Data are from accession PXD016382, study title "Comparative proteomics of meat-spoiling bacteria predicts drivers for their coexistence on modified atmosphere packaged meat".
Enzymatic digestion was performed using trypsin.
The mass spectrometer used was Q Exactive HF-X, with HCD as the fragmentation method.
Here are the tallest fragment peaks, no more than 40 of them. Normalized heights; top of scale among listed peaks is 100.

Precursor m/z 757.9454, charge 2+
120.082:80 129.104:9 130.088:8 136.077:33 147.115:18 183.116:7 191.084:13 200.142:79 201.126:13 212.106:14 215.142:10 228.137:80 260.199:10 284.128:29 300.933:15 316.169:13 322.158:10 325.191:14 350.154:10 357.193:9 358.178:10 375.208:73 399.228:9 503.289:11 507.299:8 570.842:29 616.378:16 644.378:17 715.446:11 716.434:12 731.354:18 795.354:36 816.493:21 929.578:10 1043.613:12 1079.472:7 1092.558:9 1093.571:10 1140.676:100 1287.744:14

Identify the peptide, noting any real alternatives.
NLFPNLTVIENIK
Confidence: 99%

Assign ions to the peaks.
120.08 -> Imm-F, 129.10 -> y1-H2O, 130.09 -> y1-NH3, 147.12 -> y1, 183.12 -> internal TV-H2O, 200.14 -> a2, 201.13 -> internal TV, 212.11 -> internal PN, 215.14 -> internal LT, 228.14 -> b2, 260.20 -> y2, 325.19 -> internal PNL, 357.19 -> b3-H2O, 358.18 -> b3-NH3, 375.21 -> b3, 503.29 -> y4, 570.84 -> y10++, 616.38 -> y5, 644.38 -> y11++, 715.45 -> y6, 816.49 -> y7, 929.58 -> y8, 1043.61 -> y9, 1140.68 -> y10, 1287.74 -> y11

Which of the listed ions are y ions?
y1, y2, y4, y5, y6, y7, y8, y9, y10 and y11.

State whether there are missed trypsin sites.
Missed cleavages: none.